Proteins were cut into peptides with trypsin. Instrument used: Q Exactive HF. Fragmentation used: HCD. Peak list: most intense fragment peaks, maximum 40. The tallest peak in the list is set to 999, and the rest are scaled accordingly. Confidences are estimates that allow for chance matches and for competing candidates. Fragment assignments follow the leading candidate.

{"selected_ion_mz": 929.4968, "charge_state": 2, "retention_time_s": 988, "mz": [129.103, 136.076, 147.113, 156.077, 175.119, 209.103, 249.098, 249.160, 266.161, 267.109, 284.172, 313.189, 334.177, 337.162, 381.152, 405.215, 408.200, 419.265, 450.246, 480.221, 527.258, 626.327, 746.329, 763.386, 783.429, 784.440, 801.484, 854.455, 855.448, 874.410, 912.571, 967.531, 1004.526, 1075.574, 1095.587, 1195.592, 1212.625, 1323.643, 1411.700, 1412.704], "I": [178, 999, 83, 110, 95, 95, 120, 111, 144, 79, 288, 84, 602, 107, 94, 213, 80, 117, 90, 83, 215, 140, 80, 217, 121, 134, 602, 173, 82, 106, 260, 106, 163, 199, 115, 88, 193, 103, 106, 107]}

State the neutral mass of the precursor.
1856.979 Da [(m/z − 1.00728) × 2].

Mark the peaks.
ion	m/z
y1 +K	147.113
y2 +H	284.172
y4 +NE	527.258
y5 +V	626.327
y6 +H	763.386
y8 +LQ	1004.526
y9 +A	1075.574
y10 +H	1212.625
y12 +AQ	1411.700
b3 +IGY	334.177
b7	783.429
b8 +A	854.455
b9 +L	967.531
b10 +Q	1095.587
y1-H2O	129.103
y2-H2O	266.161
y7-NH3	874.410
y10-NH3	1195.592
y11-NH3	1323.643
int. HA	209.103
int. EH-H2O	249.098
int. EH	267.109
int. IAQ	313.189
int. AQH	337.162
int. NEH	381.152
int. GYIA	405.215
int. AQHA	408.200
int. IAQH	450.246
int. HVNE	480.221
Y immonium	136.076
y12 isotope	1412.704

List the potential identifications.
IGYIAQHALQHVNEHK - very strong

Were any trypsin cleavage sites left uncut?
Zero.

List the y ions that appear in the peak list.
y1, y2, y4, y5, y6, y8, y9, y10 and y12.

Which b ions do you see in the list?
b3, b7, b8, b9 and b10.

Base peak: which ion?
m/z 136.076: Y immonium, the immonium ion of tyrosine.